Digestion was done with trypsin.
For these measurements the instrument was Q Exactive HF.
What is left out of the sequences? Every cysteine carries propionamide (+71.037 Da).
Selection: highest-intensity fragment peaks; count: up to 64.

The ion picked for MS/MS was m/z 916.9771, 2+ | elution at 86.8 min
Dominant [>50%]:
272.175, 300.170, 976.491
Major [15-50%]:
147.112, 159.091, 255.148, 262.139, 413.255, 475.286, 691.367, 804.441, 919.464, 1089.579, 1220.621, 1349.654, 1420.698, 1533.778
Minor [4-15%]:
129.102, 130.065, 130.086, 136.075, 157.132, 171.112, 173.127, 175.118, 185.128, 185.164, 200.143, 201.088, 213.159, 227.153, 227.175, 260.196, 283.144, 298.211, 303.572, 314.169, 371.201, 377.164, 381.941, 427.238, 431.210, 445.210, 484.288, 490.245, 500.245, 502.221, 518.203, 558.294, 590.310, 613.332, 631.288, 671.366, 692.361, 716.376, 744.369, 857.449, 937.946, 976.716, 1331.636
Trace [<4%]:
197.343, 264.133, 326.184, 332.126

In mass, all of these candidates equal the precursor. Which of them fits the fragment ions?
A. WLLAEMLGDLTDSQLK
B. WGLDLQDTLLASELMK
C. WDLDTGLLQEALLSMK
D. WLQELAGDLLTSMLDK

A, namely WLLAEMLGDLTDSQLK. Matched b and y ions: 19 for A, 1 for B, 1 for C and 4 for D.

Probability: 99%
Peaks accounted for:
129.102 y1-H2O
130.086 y1-NH3
147.112 y1
157.132 int. LA-CO
159.091 immonium W
171.112 int. LG
185.128 int. LA
201.088 int. AE
227.175 int. LL
260.196 y2
272.175 a2
298.211 int. LLA
300.170 b2
314.169 int. LAE
332.126 int. AEM
413.255 b3
445.210 int. LAEM
475.286 y4
484.288 b4
590.310 y5
613.332 b5
691.367 y6
716.376 a6
744.369 b6
804.441 y7
857.449 b7
919.464 y8
976.491 y9
1089.579 y10
1220.621 y11
1331.636 y12-H2O
1349.654 y12
1420.698 y13
1533.778 y14